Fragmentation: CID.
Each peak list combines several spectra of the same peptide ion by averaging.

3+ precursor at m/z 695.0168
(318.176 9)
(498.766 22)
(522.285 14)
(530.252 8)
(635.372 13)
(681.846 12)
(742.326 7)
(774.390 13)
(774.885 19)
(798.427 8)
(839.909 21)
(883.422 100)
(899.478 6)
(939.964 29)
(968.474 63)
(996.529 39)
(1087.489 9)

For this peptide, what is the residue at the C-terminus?
K, that is, lysine.

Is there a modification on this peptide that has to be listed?
Negative.

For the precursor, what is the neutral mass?
2082.029 Da, which is the difference m/z − 1.00728 multiplied by 3.

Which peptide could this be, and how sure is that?
FGISMWDHLPTYILFDK
Reliability: confident, 99%
Also possible: none in contention

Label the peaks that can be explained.
318.176: b3, 498.766: y8++, 522.285: y4, 635.372: y5, 774.390: y12++, 774.885: y12++ 13C, 798.427: y6, 839.909: y13++, 883.422: y14++, 899.478: y7, 939.964: y15++, 968.474: y16++, 996.529: y8, 1087.489: b9

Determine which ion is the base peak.
m/z 883.422 is labelled y14++, which refers to the last 14 residues (SMWDHLPTYILFDK), charge 2+.